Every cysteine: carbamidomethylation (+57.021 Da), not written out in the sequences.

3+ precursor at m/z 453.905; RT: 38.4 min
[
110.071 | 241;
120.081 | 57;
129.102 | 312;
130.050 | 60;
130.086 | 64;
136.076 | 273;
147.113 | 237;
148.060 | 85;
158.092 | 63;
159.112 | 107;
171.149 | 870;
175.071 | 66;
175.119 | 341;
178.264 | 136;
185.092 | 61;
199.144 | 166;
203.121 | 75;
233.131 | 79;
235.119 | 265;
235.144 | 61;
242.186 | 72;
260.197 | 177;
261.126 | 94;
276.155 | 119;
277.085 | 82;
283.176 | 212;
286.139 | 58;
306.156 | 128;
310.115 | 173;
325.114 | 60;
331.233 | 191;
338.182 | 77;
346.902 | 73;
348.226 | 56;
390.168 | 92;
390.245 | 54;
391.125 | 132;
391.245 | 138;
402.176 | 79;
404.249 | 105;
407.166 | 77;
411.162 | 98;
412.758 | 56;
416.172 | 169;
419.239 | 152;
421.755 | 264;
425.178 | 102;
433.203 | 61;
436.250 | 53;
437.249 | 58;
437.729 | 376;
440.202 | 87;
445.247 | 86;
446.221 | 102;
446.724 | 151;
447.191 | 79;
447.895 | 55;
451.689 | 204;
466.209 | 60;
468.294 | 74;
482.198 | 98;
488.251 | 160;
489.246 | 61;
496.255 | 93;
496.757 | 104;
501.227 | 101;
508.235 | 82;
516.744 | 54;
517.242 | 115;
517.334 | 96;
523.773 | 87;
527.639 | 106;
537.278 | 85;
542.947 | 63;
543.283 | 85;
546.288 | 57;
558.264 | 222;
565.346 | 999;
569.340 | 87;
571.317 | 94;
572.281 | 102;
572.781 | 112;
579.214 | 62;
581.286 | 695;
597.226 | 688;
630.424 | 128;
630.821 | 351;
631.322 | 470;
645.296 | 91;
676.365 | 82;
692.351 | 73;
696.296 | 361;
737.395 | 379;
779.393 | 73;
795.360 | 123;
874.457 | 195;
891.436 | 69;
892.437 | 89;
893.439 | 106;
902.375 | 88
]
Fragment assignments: 147.113 -> y1 +K, 260.197 -> y2 +L, 331.233 -> y3 +A, 468.294 -> y4 +H, 565.346 -> y5 +P, 283.176 -> y5²⁺, 737.395 -> y7 +GD, 874.457 -> y8 +H, 437.729 -> y8²⁺, 488.251 -> y9²⁺ +T, 523.773 -> y10²⁺ +A, 581.286 -> y11²⁺ +D, 630.821 -> y12²⁺ +V, 199.144 -> b2 +VV, 795.360 -> b8, 129.102 -> y1-H2O, 130.086 -> y1-NH3, 242.186 -> y2-H2O, 572.281 -> y11-H2O²⁺, 171.149 -> a2, 286.139 -> internal VDA, 306.156 -> internal PHA, 310.115 -> internal HGD, 407.166 -> internal HGDP, 411.162 -> internal THGD, 419.239 -> internal PHAL, 425.178 -> internal DATH, 110.071 -> imm H, 572.781 -> y11-H2O²⁺ 13C, 631.322 -> y12²⁺ 13C
Suggested sequence: VVDATHGDPHALK [99%]
Modifications: none | Molecular formula: C59H94N18O19 | Monoisotopic mass: 1358.6943 Da | Explained intensity: 49% | Cleavages seen: 11 of 12 | Organism: Staphylococcus aureus | Measured neutral mass: 1358.693 Da | Residues whose order the peaks leave open: G7-D8

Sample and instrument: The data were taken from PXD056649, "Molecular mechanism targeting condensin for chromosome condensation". Taxon: Saccharomyces cerevisiae. Recorded for this sample: material: recombinant full-length Sgo1 with condensin holo-complex; treatment: BS3 crosslinking; extract: gel band, GluC then trypsin digest. Cleaved with trypsin. The data come from Orbitrap Fusion Lumos.